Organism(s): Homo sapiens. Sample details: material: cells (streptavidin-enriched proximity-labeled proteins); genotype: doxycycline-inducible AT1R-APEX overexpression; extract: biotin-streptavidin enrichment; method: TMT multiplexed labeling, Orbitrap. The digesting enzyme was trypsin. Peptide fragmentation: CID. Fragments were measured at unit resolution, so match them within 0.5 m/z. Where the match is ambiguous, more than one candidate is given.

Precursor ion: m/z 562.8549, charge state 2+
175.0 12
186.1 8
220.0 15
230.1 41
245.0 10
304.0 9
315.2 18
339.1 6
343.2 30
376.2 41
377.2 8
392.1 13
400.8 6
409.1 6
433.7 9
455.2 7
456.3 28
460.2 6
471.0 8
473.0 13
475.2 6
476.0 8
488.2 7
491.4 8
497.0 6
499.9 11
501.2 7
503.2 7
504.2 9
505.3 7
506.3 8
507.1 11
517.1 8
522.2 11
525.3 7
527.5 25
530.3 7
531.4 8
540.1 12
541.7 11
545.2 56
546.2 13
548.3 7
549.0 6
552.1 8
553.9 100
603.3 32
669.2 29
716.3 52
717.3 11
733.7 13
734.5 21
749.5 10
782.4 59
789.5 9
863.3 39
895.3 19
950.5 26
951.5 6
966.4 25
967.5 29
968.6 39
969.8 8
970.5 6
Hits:
- [TMT6plex]-LLFLFSR: 0.99
Mods: a TMT 6/10/11-plex tag on the N-terminus
Elemental formula: C53[13C]4H90N11[15N]O11
Calculated mass: 1123.6957 Da
Mass error: -0.4 ppm
Share of listed intensity explained: 45%
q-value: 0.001
Protein's organism: Homo sapiens
Neutral mass: 1123.695 Da
Ion assignments: 175.0: y1; 245.0: y2-NH3; 315.2: a1; 343.2: b1; 392.1: y3-NH3 or y6^2+; 409.1: y3; 456.3: b2; 504.2: y4-H2O; 522.2: y4; 553.9: precursor-H2O^2+; 603.3: b3; 669.2: y5; 716.3: b4; 717.3: b4 iso1; 782.4: y6; 863.3: b5; 950.5: b6; 951.5: b6 iso1